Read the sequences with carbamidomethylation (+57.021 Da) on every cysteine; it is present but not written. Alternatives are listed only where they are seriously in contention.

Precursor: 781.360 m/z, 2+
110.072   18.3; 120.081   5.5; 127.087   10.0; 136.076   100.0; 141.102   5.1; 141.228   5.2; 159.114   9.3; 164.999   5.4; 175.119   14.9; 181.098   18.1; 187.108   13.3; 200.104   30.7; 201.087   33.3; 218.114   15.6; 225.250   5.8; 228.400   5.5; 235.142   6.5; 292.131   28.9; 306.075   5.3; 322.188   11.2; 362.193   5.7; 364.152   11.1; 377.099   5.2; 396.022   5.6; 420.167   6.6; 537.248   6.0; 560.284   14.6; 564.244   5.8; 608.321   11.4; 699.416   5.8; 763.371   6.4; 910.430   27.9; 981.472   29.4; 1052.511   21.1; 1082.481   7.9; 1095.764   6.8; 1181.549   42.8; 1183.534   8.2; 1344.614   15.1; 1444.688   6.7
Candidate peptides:
1. VSTEEVHQAAEYQA [90%]
Modifications: none | Monoisotopic mass: 1560.7056 Da | Explained intensity: 66% | Bond coverage: 6 of 13 | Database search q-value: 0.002 | Taxon: Enterobacter cloacae | Measured neutral mass: 1560.705 Da | Peptide ends: one end was not made by the enzyme
Interpreted peaks:
  136.076 imm Y
  1181.549 b11
  201.087 y2-NH3
  200.104 y2-H2O
  981.472 b9
  292.131 int. YQ
  910.430 b8
  1052.511 b10
  110.072 imm H
  218.114 y2
  1344.614 b12
  187.108 b2
  364.152 y3-NH3
  159.114 a2

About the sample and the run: The sample was prepared from Enterobacter cloacae. Sample conditions: strain: ATCC 23355; material: cell lysate; extract: streptavidin enrichment of click-labelled proteins. Enzymatic digestion was performed using trypsin. The peptides were measured on Q Exactive Plus. Peaks come from MaxQuant's processed lists, in which most multiply charged fragments are given as 1+.